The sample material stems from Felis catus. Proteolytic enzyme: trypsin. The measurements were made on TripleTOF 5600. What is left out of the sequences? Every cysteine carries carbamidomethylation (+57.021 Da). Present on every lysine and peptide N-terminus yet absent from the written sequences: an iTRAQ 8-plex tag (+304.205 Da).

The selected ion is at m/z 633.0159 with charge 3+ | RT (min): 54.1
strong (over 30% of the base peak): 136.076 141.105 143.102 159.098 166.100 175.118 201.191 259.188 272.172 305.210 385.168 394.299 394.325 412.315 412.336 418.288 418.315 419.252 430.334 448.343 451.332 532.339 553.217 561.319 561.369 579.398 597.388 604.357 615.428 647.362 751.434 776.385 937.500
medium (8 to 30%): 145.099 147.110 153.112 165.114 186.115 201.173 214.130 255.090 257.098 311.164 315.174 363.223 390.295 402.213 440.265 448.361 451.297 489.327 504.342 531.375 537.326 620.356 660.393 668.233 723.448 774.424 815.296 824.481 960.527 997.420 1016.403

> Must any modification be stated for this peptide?
Modifications to report: none.

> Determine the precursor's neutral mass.
Computed: 1896.026 Da. Method: (m/z − 1.00728) × 3.

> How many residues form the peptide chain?
15 residues.

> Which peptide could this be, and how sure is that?
GGLDEALYNVIAMAR
Estimated confidence: 90%
Close rivals: none

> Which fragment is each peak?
[(136.076, "Y immonium"), (175.118, "y(1)"), (305.210, "intact tag"), (419.252, "b(2)"), (504.342, "a(3)"), (532.339, "b(3)"), (561.319, "y(5)"), (647.362, "b(4)"), (660.393, "y(6)"), (774.424, "y(7)"), (937.500, "y(8)"), (960.527, "b(7)")]

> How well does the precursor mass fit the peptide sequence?
Calculated m/z: 633.0100; error: +9.3 ppm.

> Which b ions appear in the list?
b2, b3, b4 and b7.